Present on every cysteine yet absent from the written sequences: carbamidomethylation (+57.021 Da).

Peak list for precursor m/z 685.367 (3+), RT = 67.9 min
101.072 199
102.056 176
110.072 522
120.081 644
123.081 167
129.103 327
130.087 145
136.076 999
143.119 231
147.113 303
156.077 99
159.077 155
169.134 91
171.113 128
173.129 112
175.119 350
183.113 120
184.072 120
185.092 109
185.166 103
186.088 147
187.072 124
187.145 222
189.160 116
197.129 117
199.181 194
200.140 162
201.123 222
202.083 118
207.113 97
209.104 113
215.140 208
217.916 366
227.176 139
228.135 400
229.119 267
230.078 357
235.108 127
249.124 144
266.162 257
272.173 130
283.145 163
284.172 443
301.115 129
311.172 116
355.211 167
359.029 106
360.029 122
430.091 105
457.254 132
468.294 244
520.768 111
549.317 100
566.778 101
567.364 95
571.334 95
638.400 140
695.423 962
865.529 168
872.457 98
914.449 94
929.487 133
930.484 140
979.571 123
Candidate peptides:
1. NDAK(+114.04)NLYAANGIGAVLAHK (99%)
PTMs: a diglycine remnant of ubiquitin on K4
Formula: C89H144N28O28
Monoisotopic mass: 2053.0705 Da
Cleavages seen: 11 of 18
Protein's organism: Homo sapiens
Neutral mass: 2053.079 Da
Fragment ions:
101.072 199 ?
102.056 176 ?
110.072 522 immonium H
120.081 644 ?
123.081 167 ?
129.103 327 y(1)-18
130.087 145 y(1)-17
136.076 999 immonium Y
143.119 231 ?
147.113 303 y(1)
156.077 99 ?
159.077 155 ?
169.134 91 ?
171.113 128 ?
173.129 112 ?
175.119 350 ?
183.113 120 ?
184.072 120 ?
185.092 109 ?
185.166 103 ?
186.088 147 ?
187.072 124 ?
187.145 222 ?
189.160 116 ?
197.129 117 ?
199.181 194 ?
200.140 162 ?
201.123 222 ?
202.083 118 a(2)
207.113 97 ?
209.104 113 ?
215.140 208 ?
217.916 366 ?
227.176 139 ?
228.135 400 int(GIG)
229.119 267 ?
230.078 357 b(2)
235.108 127 ?
249.124 144 ?
266.162 257 y(2)-18
272.173 130 ?
283.145 163 ?
284.172 443 y(2)
301.115 129 b(3)
311.172 116 ?
355.211 167 y(3)
359.029 106 ?
360.029 122 ?
430.091 105 ?
457.254 132 ?
468.294 244 y(4)
520.768 111 ?
549.317 100 ?
566.778 101 ?
567.364 95 y(5)
571.334 95 ?
638.400 140 y(6)
695.423 962 y(7)
865.529 168 y(9)
872.457 98 ?
914.449 94 ?
929.487 133 ?
930.484 140 ?
979.571 123 y(10)

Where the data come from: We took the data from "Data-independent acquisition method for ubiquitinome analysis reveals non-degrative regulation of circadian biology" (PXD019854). This sample is of Homo sapiens origin. Conditions of this sample: strain: U2OS; material: cells; treatment: MG132 (proteasome inhibitor); dose: 10 µM; time: 4 h; medium: DMEM with 10% fetal bovine serum; extract: diGly (K-ε-GG) antibody enrichment; fraction: pool P1. The digestion used trypsin. Instrument: Q Exactive, HCD.